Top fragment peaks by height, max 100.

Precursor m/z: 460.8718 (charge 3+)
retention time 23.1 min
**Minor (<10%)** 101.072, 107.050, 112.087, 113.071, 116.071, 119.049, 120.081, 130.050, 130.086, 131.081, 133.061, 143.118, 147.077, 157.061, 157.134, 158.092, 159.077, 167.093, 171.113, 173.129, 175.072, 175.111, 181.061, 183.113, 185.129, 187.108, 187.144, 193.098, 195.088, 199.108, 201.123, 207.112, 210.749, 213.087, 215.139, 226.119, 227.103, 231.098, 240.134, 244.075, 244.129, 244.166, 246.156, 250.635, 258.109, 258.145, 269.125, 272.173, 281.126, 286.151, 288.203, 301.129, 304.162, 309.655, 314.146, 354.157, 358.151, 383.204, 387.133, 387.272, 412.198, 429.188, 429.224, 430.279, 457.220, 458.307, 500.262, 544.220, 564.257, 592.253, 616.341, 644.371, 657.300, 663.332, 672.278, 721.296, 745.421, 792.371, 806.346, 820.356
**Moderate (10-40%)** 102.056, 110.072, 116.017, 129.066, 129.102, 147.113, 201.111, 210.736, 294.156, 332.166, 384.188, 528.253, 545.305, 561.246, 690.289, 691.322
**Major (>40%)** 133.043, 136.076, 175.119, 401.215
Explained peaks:
ion	m/z
immonium E	102.056
immonium H	110.072
immonium R-NH3	112.087
a2	129.102
immonium C(cam)	133.043
immonium Y	136.076
y1-NH3	158.092
int GH-CO	167.093
y1	175.119
int GH	195.088
int PE-CO	199.108
y3 2+	201.111
int PE	227.103
y4 2+	281.126
y2-H2O	286.151
b3	294.156
int HY	301.129
y2	304.162
int GHY	358.151
y3-H2O	383.204
y3-NH3	384.188
int EC(+57.02)P	387.133
y3	401.215
int GHYA	429.188
a4	429.224
b4	457.220
a5	500.262
b5	528.253
y4	561.246
y5-H2O	672.278
y5	690.289
b6	691.322
a7	792.371
b7	820.356
Best match: VGHYAYEC(+57.02)PER (almost certain, 99%)
Modified residues: carbamidomethylation on C8
Theoretical neutral mass: 1379.5928 Da
Precursor mass error: +0.5 ppm
Share of listed intensity explained: 66%
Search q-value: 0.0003
Neutral mass: 1379.594 Da
Stretches of unproven order: V1-H3

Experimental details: The analysed material came from Macrostomum lignano. Sample conditions: strain: DV1; material: tail tissue; extract: deglycosylated. Digestion enzyme: trypsin. Instrument: Q Exactive, HCD.